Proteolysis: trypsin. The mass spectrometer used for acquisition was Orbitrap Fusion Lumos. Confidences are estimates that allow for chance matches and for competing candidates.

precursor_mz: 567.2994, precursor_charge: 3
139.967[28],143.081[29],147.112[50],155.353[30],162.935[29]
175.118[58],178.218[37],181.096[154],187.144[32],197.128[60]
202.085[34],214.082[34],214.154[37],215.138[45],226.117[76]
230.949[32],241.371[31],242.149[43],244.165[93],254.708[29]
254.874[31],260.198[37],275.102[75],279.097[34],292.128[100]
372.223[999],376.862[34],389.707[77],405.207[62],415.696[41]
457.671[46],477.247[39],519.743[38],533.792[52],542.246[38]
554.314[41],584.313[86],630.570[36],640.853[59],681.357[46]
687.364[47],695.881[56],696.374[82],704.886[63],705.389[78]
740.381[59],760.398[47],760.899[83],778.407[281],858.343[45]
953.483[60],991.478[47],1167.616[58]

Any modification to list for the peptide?
None.

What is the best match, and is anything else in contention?
1. YQQITLNVADRHNK, 99%

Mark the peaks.
y1 at 147.112, y4 at 554.314, y6 at 740.381, y8 at 953.483, y8 2+ at 477.247, y9 2+ at 533.792, y10 at 1167.616, y10 2+ at 584.313, y11 2+ at 640.853, y12 2+ at 704.886, b2 at 292.128, y12-H2O 2+ at 695.881, y12-NH3 2+ at 696.374, y13-NH3 2+ at 760.398, b2-NH3 at 275.102, y12 2+ iso1 at 705.389, y13-NH3 2+ iso1 at 760.899

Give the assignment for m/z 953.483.
m/z 953.483, ion y8, the last 8 residues (NVADRHNK), charge 1+.

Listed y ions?
y1, y4, y6, y8, y9, y10, y11 and y12.

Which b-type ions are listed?
b2.

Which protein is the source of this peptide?
Pirin domain protein (Fjoh_1735, A5FJ59), residues 132 to 145.